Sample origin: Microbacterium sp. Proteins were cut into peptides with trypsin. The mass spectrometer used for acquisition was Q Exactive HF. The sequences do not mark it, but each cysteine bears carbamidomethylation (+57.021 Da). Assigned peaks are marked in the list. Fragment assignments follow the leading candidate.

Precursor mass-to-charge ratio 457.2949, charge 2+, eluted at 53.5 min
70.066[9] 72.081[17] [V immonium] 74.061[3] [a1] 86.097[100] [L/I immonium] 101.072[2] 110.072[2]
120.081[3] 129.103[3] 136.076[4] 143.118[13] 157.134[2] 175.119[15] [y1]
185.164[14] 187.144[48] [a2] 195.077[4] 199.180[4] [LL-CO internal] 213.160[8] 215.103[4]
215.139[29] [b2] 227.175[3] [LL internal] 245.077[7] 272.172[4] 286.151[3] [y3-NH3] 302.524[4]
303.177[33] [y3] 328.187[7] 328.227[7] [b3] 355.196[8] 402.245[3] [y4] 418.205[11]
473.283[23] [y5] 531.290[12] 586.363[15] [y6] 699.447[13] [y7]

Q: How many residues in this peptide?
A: Peptide length = 9 residues.

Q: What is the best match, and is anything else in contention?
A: TLLIAVAGR
How sure: 99%

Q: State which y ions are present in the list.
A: y1, y3, y4, y5, y6 and y7.

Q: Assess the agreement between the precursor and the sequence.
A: theoretical_mz=457.2951; error=-0.4 ppm.